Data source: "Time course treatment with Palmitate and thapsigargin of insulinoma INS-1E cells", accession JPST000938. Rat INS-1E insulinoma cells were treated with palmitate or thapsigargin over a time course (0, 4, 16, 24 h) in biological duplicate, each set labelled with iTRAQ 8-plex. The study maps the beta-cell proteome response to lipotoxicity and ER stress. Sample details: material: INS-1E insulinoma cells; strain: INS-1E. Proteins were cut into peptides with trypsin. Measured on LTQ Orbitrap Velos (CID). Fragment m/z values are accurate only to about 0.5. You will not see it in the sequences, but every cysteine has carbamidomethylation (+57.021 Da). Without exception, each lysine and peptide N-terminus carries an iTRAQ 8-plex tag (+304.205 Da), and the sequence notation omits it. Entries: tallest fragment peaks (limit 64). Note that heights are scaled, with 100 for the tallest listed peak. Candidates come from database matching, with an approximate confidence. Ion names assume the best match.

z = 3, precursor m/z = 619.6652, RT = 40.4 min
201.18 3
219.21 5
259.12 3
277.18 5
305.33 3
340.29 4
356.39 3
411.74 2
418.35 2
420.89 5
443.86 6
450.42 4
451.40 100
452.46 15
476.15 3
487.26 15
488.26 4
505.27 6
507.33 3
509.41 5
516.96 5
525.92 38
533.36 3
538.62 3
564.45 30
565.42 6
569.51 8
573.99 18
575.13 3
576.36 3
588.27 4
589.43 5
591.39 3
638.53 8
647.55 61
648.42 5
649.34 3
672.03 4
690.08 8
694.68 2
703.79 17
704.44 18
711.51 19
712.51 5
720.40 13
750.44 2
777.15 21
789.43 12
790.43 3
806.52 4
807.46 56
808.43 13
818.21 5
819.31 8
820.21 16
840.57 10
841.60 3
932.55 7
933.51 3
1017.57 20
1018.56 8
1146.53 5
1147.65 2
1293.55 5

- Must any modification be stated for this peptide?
  Yes (oxidation on M9).

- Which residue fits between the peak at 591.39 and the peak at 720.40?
  The gap is 129.01, which matches glutamate (E), residue mass 129.04.

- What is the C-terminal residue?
  K = lysine.

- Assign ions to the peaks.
  y1 +K = 451.40 | y2 +I = 564.45 | y3 +M(ox) = 711.51 | y3^2+ = 356.39 | y4 +E = 840.57 | y4^2+ = 420.89 | y6^2+ +PI = 525.92 | y7^2+ +S = 569.51 | b3 +GND = 591.39 | b4 +E = 720.40 | b5 +S = 807.46 | b7 +PI = 1017.57 | b7^2+ = 509.41 | b8 +E = 1146.53 | b8^2+ = 573.99 | b9 +M(ox) = 1293.55 | b9^2+ = 647.55 | b10^2+ +I = 703.79 | b5-H2O = 789.43 | b6-H2O^2+ = 443.86 | b9-H2O^2+ = 638.53 | y1 M+1 = 452.46 | y2 M+1 = 565.42 | y3 M+1 = 712.51 | b5 M+1 = 808.43 | y4 M+1 = 841.60 | b7 M+1 = 1018.56 | b8 M+1 = 1147.65

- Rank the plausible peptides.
  1. GNDESPIEM(ox)IK [confident]

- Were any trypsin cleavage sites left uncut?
  Zero.